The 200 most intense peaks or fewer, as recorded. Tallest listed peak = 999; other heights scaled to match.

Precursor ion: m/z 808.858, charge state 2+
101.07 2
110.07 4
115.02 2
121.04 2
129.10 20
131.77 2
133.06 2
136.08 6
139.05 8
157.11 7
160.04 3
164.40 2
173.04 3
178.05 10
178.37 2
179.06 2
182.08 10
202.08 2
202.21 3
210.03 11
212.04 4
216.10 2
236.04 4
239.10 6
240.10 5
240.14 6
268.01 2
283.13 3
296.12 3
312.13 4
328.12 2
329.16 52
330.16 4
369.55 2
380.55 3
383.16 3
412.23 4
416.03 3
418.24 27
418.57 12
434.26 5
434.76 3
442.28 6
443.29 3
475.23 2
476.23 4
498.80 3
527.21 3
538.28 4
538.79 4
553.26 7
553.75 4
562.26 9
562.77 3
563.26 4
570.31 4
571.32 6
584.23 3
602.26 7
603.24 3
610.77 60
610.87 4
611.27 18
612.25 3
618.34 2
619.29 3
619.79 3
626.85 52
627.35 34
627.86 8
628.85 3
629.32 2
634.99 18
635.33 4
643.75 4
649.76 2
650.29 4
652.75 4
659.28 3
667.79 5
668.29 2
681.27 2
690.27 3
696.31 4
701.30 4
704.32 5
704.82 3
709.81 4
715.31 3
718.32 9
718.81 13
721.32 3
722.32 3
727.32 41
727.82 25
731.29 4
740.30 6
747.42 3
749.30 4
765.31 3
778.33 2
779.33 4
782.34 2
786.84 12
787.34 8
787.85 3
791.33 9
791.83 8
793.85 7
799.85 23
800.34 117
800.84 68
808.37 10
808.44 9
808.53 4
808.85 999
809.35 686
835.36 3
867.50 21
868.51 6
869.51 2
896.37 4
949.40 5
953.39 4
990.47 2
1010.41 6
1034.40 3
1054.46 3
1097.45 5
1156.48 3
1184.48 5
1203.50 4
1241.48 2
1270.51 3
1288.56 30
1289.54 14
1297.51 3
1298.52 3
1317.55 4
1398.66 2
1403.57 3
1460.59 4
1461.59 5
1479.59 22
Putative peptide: RGDFSSANNRDNTY, 99%
Molecular formula: C65H97N23O26
Theoretical neutral mass: 1615.6975 Da
Explained intensity: 76%
Cleavages seen: 13 of 13
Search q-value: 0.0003
Protein's organism: Homo sapiens
Measured neutral mass: 1615.701 Da
What each peak is:
136.08 imm. Y
182.08 y(1)
216.10 int. NT
283.13 y(2)
312.13 b(3)-NH3
329.16 b(3)
330.16 b(3) 13C
476.23 b(4)
553.26 b(10)(2+)
563.26 b(5)
602.26 b(11)-NH3(2+)
610.77 b(11)(2+)
611.27 b(11)(2+) 13C
650.29 b(6)
659.28 b(12)-NH3(2+)
667.79 b(12)(2+)
668.29 b(12)(2+) 13C
709.81 b(13)-NH3(2+)
718.32 b(13)(2+)
721.32 b(7)
765.31 y(6)-NH3
782.34 y(6)
799.85 precursor-H2O(2+)
800.34 precursor-NH3(2+)
800.84 precursor-NH3(2+) 13C
808.85 precursor(2+)
809.35 precursor(2+) 13C
835.36 b(8)
896.37 y(7)
949.40 b(9)
1054.46 y(9)
1203.50 b(11)-NH3
1288.56 y(11)
1317.55 b(12)-NH3
1403.57 y(12)
1460.59 y(13)
1461.59 y(13) 13C

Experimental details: The sample analysed here came from Homo sapiens. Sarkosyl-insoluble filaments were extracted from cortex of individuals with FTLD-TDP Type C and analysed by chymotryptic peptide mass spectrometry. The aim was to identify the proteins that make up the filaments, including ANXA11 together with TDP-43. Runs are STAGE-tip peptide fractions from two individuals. Sample conditions: material: prefrontal cortex, sarkosyl-insoluble filament extract; clinical group: FTLD-TDP type C; extract: sarkosyl-insoluble, chymotrypsin digest; fraction: 1. Proteolytic enzyme: chymotrypsin. Spectra were acquired by HCD fragmentation; the instrument was Q Exactive Plus.